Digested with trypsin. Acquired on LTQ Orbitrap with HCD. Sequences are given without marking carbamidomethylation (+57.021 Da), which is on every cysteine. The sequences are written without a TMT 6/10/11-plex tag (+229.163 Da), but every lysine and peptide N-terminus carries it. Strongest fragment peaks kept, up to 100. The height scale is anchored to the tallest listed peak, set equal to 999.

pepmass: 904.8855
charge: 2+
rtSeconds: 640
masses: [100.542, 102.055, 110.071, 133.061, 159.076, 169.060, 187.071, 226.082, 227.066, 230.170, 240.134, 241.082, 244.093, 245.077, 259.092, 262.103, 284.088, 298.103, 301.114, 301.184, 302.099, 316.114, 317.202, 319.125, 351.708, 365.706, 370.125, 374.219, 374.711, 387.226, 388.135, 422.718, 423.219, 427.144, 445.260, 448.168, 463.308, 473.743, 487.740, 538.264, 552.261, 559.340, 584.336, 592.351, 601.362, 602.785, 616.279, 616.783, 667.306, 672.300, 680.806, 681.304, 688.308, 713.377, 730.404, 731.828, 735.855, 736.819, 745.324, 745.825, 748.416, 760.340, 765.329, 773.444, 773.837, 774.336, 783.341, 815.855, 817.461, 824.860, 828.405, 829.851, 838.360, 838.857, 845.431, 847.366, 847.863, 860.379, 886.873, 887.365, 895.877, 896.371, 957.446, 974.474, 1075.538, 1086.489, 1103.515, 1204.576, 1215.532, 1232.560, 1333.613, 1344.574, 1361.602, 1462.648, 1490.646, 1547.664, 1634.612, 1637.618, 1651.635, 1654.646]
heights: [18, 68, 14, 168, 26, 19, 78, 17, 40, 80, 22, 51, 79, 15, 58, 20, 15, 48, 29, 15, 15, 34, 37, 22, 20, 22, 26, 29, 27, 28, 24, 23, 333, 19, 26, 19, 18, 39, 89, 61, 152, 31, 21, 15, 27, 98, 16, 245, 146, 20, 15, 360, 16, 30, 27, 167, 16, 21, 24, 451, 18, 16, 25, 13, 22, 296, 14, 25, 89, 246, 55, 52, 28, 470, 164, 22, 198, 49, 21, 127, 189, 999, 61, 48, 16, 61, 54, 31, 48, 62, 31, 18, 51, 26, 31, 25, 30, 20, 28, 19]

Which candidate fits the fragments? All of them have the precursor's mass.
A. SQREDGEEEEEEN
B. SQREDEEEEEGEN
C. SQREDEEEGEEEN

Chosen: B (SQREDEEEEEGEN).

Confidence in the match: very strong
Ion assignments:
p-NH3^2: 896.371
b(12)^2: 838.857
b(10)^2: 745.825
b(9)^2: 681.304
b(11)^2: 774.336
b(8)^2: 616.783
p-H2O^2: 895.877
y(1): 133.061
b(5): 845.431
b(7)^2: 552.261
b(6)^2: 487.740
tag ion: 230.170
y(2)-H2O: 244.093
internal EG: 187.071
E immonium: 102.055
b(8): 1232.560
b(7)-NH3: 1086.489
b(6)-NH3: 957.446
internal EE: 259.092
b(5)-NH3: 828.405
b(7): 1103.515
b(12)-H2O^2: 829.851
b(9): 1361.602
internal EE-H2O: 241.082
internal EEG-H2O: 298.103
b(8)-NH3: 1215.532
b(6): 974.474
b(1): 317.202
internal EEG: 316.114
a(9): 1333.613
b(10): 1490.646
b(4)-NH3: 713.377
y(3)-H2O: 301.114
b(4): 730.404
b(3): 601.362
internal EEE-H2O: 370.125
b(2): 445.260
a(10): 1462.648
internal EG-CO: 159.076
b(11)-H2O^2: 765.329
b(11): 1547.664
internal EEE: 388.135
y(3): 319.125
b(10)-H2O^2: 736.819
b(3)-NH3: 584.336
b(9)-H2O^2: 672.300
y(2): 262.103
y(4): 448.168
internal EG-H2O: 169.060
b(9)-NH3: 1344.574
y(3)-NH3: 302.099
y(2)-NH3: 245.077